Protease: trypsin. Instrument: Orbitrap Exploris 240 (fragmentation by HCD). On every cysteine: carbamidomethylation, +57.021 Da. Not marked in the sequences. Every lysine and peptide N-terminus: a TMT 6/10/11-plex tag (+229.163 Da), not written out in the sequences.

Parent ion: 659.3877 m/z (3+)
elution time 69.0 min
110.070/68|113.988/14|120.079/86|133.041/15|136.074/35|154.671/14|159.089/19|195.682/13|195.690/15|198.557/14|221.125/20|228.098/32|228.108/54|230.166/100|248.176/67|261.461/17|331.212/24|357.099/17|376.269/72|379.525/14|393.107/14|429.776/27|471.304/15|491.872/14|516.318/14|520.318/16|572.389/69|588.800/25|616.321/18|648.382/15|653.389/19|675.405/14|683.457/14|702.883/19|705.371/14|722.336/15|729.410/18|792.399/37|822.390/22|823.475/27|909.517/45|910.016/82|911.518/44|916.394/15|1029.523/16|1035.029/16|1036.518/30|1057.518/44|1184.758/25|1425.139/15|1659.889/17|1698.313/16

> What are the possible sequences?
* TLCTSPFVLRPVK | 0.99

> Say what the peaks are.
120.079 -> immonium F; 133.041 -> immonium C(cam); 230.166 -> cleaved tag; 331.212 -> b1; 376.269 -> y1; 516.318 -> internal FVLR; 572.389 -> y3; 653.389 -> prec-H2O+++; 702.883 -> b10++; 705.371 -> b4; 792.399 -> b5; 823.475 -> y12++; 1036.518 -> b7; 1184.758 -> y8

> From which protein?
CST complex subunit CTC1 (Ctc1, Q5SUQ9), residues 1139 to 1151.